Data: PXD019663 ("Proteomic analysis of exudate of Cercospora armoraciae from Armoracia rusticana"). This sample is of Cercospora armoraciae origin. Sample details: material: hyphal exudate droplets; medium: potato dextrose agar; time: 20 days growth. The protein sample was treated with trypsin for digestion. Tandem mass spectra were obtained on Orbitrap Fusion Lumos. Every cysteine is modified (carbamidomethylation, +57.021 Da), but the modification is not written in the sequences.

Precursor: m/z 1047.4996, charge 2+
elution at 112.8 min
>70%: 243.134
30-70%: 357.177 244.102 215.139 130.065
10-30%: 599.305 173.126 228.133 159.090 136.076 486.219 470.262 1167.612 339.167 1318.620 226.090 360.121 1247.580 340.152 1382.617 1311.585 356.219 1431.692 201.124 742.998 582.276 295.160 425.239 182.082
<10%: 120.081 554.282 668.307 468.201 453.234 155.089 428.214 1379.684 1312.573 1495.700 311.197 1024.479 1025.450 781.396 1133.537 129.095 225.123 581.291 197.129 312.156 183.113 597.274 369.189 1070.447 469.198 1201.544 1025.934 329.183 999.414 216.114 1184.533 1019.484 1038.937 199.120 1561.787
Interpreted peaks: y_1 +Y = 182.082; y_10 = 1311.585; y_11 +A = 1382.617; y_12 +L = 1495.700; b_2 +LE = 243.134; b_3 +I = 356.219; b_4 +N = 470.262; b_5 +E = 599.305; b_10 = 1167.612; b_12 +PD = 1379.684; y_9-CH4SO = 1133.537; y_10-CH4SO = 1247.580; y_11-CH4SO = 1318.620; b_2-H2O = 225.123; b_4-NH3 = 453.234; b_5-H2O = 581.291; b_5-NH3 = 582.276; a_2 = 215.139; int(EIN-H2O) = 339.167; int(EIN) = 357.177; int(PDM[Oxidation]) = 360.121; int(RPD) = 369.189; int(NELA) = 428.214; int(EINE) = 486.219; imm(Y) = 136.076; imm(W) = 159.090
Proposed peptide: LEINELANNRPDM[Oxidation]WSLY
Confidence: near certain
Modified residues: oxidation on M13
Formula: C92H140N24O30S
Monoisotopic mass: 2092.9888 Da
Precursor mass error: -2.0 ppm
Intensity explained: 56%
Cleavages seen: 9 of 16
Precursor neutral mass: 2092.985 Da
Peptide ends: one end was not made by the enzyme